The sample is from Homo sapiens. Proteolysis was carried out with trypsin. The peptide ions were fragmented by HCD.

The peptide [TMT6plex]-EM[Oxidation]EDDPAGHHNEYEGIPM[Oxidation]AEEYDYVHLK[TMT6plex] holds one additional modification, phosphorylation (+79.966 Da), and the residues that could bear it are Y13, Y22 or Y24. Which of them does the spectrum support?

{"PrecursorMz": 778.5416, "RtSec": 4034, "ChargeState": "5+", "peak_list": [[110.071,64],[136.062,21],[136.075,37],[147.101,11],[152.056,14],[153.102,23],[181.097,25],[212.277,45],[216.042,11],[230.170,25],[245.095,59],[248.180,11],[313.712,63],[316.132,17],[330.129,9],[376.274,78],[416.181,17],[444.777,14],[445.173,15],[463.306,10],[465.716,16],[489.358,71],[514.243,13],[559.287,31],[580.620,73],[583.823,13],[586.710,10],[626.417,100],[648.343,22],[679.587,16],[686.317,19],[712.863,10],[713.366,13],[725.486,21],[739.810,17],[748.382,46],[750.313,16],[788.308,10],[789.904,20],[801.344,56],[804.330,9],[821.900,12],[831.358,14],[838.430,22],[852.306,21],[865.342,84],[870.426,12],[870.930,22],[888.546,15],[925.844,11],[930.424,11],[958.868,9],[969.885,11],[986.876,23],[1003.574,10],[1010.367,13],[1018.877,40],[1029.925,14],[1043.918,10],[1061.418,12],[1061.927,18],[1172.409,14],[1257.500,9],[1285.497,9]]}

Result: site Y13, [TMT6plex]-EM[Oxidation]EDDPAGHHNEY[Phospho]EGIPM[Oxidation]AEEYDYVHLK[TMT6plex]. Modification at Y13 explains y12^3 at 580.620, y10^2 at 748.382 and b15^2 at 1018.877; modification at Y22 does not. The ion evidence from y12^3 at 580.620, y10^2 at 748.382 and b15^2 at 1018.877 matches a modified Y13 and not a modification on Y24.

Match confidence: almost certain, 99%
Peak identities: y3 (626.42) | b5 (865.34) | y1 (376.27) | y12^3 (580.62) | y2 (489.36) | immonium H (110.07) | y3^2 (313.71) | int. PM[Oxidation] (245.10) | b5-64 (801.34) | y10^2 (748.38) | b15^2 (1018.88) | immonium Y (136.08) | cleaved tag (230.17) | y12^2+i (870.93) | y12-64^2 (838.43) | y8^2 (648.34) | y4 (725.49) | y11-64^2 (789.90) | b4-64 (686.32) | int. PM[Oxidation]A (316.13) | b11^2 (739.81) | b4 (750.31) | b15^3 (679.59) | int. PM[Oxidation]AE (445.17) | y5 (888.55) | y5^2 (444.78) | y7^2 (583.82) | y9^2+i (713.37) | b15-17^2 (1010.37) | y12^2 (870.43) | y11^2 (821.90) | immonium Y(ph) (216.04) | b13^2 (925.84) | y6 (1003.57) | y9^2 (712.86) | b12^2 (804.33) | int. AEE (330.13)